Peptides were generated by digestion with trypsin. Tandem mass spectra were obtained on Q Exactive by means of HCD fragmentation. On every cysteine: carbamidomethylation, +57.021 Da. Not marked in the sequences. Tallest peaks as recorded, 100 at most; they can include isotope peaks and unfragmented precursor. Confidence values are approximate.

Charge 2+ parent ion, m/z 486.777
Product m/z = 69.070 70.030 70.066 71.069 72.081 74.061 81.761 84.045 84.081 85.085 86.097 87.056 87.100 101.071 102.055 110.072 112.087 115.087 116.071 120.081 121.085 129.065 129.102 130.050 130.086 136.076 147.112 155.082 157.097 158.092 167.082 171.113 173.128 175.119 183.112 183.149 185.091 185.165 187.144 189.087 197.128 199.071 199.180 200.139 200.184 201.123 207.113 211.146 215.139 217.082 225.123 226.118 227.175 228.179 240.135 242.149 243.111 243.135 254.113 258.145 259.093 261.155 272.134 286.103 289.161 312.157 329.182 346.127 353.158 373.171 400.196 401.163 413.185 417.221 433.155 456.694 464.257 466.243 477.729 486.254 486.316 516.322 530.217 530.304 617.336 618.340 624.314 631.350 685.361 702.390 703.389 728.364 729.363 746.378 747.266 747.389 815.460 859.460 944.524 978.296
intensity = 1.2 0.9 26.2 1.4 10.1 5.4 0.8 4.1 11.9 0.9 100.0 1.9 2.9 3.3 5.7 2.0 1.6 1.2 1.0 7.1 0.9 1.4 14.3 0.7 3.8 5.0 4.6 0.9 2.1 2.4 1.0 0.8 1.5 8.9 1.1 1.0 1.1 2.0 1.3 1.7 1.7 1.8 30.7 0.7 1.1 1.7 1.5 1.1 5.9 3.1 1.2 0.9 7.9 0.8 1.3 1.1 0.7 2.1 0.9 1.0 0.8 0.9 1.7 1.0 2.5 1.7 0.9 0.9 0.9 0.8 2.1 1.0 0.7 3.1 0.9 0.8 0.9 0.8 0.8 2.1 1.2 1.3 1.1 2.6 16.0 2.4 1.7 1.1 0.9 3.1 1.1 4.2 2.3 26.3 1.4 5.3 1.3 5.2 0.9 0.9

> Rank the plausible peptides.
LLESLQNR (0.99)

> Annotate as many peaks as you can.
175.12,y1
289.16,y2
417.22,y3
530.30,y4
617.34,y5
746.38,y6
859.46,y7
227.18,b2
158.09,y1-NH3
272.13,y2-NH3
400.20,y3-NH3
728.36,y6-H2O
199.18,a2
173.13,internal SL-CO
183.11,internal SL-H2O
189.09,internal ES-CO
199.07,internal ES-H2O
201.12,internal SL
215.14,internal LE-CO
217.08,internal ES
225.12,internal LE-H2O
242.15,internal LQ
243.14,internal LE
329.18,internal SLQ
84.05,immonium E-H2O
86.10,immonium L/I
87.06,immonium N
101.07,immonium Q
102.06,immonium E
112.09,immonium R-NH3
87.10,immonium L/I M+1
200.18,a2 M+1
228.18,b2 M+1
618.34,y5 M+1
729.36,y6-H2O M+1